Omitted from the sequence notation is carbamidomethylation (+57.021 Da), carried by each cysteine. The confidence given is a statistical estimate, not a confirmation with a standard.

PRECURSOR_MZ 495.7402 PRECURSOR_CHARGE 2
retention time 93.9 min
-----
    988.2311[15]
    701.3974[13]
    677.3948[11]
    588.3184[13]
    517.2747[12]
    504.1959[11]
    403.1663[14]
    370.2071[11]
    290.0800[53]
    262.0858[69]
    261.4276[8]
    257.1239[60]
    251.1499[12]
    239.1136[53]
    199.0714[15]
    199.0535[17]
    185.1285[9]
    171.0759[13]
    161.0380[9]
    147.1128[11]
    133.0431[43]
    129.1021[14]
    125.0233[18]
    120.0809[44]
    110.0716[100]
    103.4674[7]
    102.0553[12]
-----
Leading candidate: CELAFLHT - very high, 99%
Modifications: only the fixed ones
Formula: C44H67N11O13S
Species: Homo sapiens
Precursor neutral mass: 989.466 Da
Peak labels: y2 257.1239, y3 370.2071, y4 517.2747, y5 588.3184, y6 701.3974, b2 290.0800, b3 403.1663, y1-H2O 102.0553, y2-H2O 239.1136, a1 133.0431, a2 262.0858, int. LA 185.1285, int. LH 251.1499, Imm-H 110.0716, Imm-F 120.0809

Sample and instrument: Sample: Homo sapiens. MS2 fragmentation method: HCD.